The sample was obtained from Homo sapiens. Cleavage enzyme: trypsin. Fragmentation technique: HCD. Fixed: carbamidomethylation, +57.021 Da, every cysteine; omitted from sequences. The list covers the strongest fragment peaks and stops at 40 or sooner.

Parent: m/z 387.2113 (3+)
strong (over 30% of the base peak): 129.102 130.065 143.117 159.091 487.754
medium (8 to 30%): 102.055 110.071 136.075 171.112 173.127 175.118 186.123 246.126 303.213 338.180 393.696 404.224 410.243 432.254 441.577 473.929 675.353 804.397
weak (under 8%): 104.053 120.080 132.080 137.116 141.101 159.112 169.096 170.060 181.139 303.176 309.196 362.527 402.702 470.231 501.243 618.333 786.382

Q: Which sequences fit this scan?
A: GKGLEGWEKR - confident, 99%

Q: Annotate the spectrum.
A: 159.09 = W immonium, 487.75 = y8++, 675.35 = y5, 804.40 = y6, 432.25 = y3, 303.21 = y2, 175.12 = y1, 338.18 = y5++, 186.12 = b2, 393.70 = y6-H2O++, 102.06 = E immonium, 618.33 = y4, 501.24 = GWEK internal, 786.38 = y6-H2O, 402.70 = y6++, 169.10 = b2-NH3

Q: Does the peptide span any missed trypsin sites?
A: 2 missed, following K2 and K9.

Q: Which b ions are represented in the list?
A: b2.

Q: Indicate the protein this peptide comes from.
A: Adenylosuccinate synthetase isozyme 2 (ADSS2, P30520), residues 117 to 126.